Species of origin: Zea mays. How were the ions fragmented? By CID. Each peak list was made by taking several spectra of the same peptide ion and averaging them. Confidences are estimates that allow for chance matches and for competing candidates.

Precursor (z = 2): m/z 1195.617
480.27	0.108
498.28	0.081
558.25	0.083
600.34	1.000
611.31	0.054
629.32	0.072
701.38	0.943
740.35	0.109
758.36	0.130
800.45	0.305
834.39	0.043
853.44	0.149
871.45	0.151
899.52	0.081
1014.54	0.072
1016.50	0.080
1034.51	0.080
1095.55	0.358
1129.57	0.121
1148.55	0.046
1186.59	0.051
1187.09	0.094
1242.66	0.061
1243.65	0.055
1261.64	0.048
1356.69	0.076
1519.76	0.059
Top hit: SIPTVMEIYNLDDVVTPSQLR (firm)
Modified residues: none
Molecular formula: C105H172N26O35S
Calculated mass: 2389.2199 Da
Intensity explained: 99%
Backbone bonds with an ion: 13 of 20
Stretches of unproven order: S1-I2, P3-V5, P17-R21
Assigned peaks:
mz,ion
600.34,y5
701.38,y6
800.45,y7
899.52,y8
1014.54,y9
1129.57,y10
1242.66,y11
1356.69,y12
1519.76,y13
1095.55,y19²⁺
498.28,b5
629.32,b6
758.36,b7
871.45,b8
1034.51,b9
1148.55,b10
1261.64,b11
480.27,b5-H2O
611.31,b6-H2O
740.35,b7-H2O
853.44,b8-H2O
1016.50,b9-H2O
1186.59,parent-H2O²⁺
1187.09,parent-NH3²⁺
558.25,PTVME internal
1243.65,y11 13C